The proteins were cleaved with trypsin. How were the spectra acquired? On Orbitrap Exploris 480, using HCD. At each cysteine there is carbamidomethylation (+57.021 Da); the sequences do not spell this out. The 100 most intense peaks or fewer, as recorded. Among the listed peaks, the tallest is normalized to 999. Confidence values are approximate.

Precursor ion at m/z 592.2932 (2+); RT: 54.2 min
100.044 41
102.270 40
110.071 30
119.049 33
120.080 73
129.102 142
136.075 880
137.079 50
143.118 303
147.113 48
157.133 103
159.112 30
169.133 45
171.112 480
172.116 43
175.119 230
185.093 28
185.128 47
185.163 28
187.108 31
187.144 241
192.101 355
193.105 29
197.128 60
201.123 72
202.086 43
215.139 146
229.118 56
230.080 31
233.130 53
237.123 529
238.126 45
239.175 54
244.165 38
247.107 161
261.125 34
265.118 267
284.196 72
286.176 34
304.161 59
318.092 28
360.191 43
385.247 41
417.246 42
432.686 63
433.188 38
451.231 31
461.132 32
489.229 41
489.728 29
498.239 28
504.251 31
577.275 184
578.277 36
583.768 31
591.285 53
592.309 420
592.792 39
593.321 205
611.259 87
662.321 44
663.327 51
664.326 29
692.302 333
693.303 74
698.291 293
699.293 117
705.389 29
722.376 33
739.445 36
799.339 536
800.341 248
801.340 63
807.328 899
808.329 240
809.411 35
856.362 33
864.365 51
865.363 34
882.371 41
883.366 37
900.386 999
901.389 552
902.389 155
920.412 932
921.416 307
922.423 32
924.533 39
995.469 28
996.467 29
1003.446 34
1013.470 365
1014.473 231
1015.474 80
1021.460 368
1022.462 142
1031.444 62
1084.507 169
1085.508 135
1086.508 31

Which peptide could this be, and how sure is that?
VAITTSCFER
ID confidence: 99%
Next best: none

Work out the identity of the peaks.
175.119 is y(1), 304.161 is y(2), 451.231 is y(3), 611.259 is y(4), 698.291 is y(5), 799.339 is y(6), 900.386 is y(7), 1013.470 is y(8), 1084.507 is y(9), 171.112 is b(2), 284.196 is b(3), 385.247 is b(4), 882.371 is y(7)-H2O, 995.469 is y(8)-H2O, 498.239 is y(8)-H2O++, 143.118 is a(2), 286.176 is internal-AIT, 120.080 is immonium F, 172.116 is b(2) 13C, 699.293 is y(5) 13C, 800.341 is y(6) 13C, 801.340 is y(6) 13C2, 883.366 is y(7)-H2O 13C, 901.389 is y(7) 13C, 902.389 is y(7) 13C2, 996.467 is y(8)-H2O 13C, 1014.473 is y(8) 13C, 1015.474 is y(8) 13C2, 1085.508 is y(9) 13C, 1086.508 is y(9) 13C2
Apparently also in the isolation window: YTIDDCIER (2+), giving 265.118 is b(2), 417.246 is y(3), 577.275 is y(4), 692.302 is y(5), 807.328 is y(6), 920.412 is y(7), 1021.460 is y(8)